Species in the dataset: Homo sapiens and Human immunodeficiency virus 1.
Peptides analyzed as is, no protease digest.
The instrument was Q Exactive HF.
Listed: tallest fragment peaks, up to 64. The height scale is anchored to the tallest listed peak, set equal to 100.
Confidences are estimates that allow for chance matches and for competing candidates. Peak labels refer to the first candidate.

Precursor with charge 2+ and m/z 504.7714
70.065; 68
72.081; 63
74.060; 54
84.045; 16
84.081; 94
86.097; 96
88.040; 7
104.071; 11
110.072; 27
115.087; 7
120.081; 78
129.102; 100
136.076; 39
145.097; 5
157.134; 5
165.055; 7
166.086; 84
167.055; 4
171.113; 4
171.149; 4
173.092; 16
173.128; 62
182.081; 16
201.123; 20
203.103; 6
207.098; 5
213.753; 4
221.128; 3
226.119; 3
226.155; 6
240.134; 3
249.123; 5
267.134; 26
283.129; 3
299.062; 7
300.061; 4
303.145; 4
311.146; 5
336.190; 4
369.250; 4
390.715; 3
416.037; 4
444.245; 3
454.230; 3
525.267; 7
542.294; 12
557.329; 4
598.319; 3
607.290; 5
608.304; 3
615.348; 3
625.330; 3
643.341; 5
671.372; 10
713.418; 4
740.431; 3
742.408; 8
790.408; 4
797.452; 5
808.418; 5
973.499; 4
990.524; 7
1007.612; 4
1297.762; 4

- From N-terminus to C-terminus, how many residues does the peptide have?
  The peptide has 9 residues.

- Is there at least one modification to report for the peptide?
  No reportable modification.

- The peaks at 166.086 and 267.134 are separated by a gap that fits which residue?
  The spacing comes out at 101.048. That corresponds to threonine (T), residue mass 101.048.

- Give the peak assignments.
  166.09 is y_1+ | 267.13 is y_2+ | 808.42 is y_7+ | 201.12 is b_2+ | 444.25 is b_4+ | 557.33 is b_5+ | 671.37 is b_6+ | 336.19 is b_6++ | 742.41 is b_7+ | 249.12 is y_2-H2O+ | 790.41 is y_7-H2O+ | 173.13 is a_2+ | 74.06 is imm. T | 84.08 is imm. K-NH3 | 86.10 is imm. L/I | 88.04 is imm. D | 120.08 is imm. F

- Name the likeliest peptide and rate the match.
  1. SIKDLNATF	99%

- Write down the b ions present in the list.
  b2, b4, b5, b6 and b7.

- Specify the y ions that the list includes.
  y1, y2 and y7.

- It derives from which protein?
  Arf-GAP with dual PH domain-containing protein 2 (ADAP2, Q9NPF8, Homo sapiens), residues 179 to 187.